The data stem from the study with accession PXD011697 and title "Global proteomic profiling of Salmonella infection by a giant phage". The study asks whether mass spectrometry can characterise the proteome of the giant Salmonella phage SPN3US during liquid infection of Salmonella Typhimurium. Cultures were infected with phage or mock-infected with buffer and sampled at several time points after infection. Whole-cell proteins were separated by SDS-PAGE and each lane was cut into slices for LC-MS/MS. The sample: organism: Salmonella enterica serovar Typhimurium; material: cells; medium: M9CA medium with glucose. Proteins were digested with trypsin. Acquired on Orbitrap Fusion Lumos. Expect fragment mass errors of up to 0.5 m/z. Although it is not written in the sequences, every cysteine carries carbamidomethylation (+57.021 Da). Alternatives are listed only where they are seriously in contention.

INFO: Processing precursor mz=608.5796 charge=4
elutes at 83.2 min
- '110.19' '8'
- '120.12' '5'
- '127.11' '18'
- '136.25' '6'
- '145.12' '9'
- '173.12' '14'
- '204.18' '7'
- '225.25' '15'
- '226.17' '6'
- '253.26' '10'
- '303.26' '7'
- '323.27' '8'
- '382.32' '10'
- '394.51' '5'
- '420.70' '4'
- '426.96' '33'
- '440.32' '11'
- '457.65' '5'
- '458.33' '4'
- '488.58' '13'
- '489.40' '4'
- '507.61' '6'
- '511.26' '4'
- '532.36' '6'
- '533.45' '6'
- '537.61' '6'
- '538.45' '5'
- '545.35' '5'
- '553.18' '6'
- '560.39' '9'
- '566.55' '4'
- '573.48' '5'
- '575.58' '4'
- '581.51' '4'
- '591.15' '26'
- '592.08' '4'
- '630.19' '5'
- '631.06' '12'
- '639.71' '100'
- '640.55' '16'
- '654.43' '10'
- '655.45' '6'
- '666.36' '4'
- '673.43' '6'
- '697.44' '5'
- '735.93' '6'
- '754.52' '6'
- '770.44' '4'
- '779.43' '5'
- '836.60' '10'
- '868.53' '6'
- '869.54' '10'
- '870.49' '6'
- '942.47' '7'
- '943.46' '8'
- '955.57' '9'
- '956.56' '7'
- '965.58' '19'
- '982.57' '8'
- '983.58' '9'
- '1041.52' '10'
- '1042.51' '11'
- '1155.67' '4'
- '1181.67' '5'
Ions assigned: imm. H (110.19), imm. Y (136.25), a2+ (145.12), b2+ (173.12), y2+ (204.18), y3+ (303.26), y12+++ (426.96), y4+ (440.32), b6-H2O+ (511.26), y11++ (591.15), y12++ (639.71), y6+ (654.43), b7+ (666.36), b8+ (779.43), y8+ (868.53), b9+ (942.47), y9+ (955.57), y9+ isotope (956.56), b10+ (1041.52)
Top candidate: GDDGLAHLYVLPPQSTLTIHVGK (confidence 0.99)
Elemental formula: C110H175N29O33
Mass error: -0.6 ppm
Cleavages seen: 13 of 22
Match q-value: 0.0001